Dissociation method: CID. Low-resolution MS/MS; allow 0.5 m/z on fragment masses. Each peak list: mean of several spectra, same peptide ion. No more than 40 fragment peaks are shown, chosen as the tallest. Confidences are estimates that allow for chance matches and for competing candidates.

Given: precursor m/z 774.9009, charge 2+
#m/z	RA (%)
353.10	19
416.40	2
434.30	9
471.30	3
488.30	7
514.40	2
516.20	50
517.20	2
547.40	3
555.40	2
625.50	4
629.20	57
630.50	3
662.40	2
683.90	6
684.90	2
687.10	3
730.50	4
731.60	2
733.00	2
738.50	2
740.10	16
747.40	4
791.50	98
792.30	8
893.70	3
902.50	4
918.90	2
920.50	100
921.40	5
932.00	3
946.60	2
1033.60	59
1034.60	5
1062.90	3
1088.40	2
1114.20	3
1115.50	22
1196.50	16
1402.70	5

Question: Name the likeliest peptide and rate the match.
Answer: Q(pyro)AVAYLEPFIEASK 0.99

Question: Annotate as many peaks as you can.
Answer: [(434.30, "y4"), (547.40, "y5"), (791.50, "y7"), (920.50, "y8"), (1033.60, "y9"), (1196.50, "y10"), (683.90, "y12 2+"), (353.10, "b4"), (516.20, "b5"), (629.20, "b6"), (1115.50, "b10"), (1402.70, "b13"), (902.50, "y8-H2O"), (625.50, "y11-H2O 2+"), (488.30, "a5"), (730.50, "a7"), (517.20, "b5 isotope"), (921.40, "y8 isotope"), (1034.60, "y9 isotope")]

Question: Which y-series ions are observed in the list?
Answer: y4, y5, y7, y8, y9, y10 and y12.

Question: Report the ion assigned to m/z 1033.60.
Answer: Identity of m/z 1033.60: y9 - the last 9 residues (LEPFIEASK), charge 1+.